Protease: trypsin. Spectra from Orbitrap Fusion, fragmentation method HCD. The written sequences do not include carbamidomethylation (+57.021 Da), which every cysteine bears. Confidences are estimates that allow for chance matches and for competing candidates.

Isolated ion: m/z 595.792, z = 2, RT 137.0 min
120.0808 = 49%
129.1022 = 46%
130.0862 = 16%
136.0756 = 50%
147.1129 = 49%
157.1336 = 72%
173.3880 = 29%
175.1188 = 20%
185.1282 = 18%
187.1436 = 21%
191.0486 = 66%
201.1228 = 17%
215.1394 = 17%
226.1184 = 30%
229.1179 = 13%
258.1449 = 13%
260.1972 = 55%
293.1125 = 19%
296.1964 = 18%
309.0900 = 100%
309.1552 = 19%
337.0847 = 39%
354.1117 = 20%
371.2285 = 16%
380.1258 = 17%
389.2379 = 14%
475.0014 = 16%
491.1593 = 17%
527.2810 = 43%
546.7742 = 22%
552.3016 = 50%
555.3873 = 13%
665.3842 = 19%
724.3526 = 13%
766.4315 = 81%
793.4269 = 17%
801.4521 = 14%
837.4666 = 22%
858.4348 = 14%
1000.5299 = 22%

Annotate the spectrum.
147.1129: y1, 260.1972: y2, 389.2379: y3, 552.3016: y4, 665.3842: y5, 766.4315: y6, 837.4666: y7, 1000.5299: y8, 191.0486: b1, 354.1117: b2, 129.1022: y1-H2O, 130.0862: y1-NH3, 371.2285: y3-H2O, 136.0756: Imm-Y

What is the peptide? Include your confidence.
[+43.0058]-M[+15.9949]YATIYELK
Confidence in the match: probable, 90%

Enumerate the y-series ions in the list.
y1, y2, y3, y4, y5, y6, y7 and y8.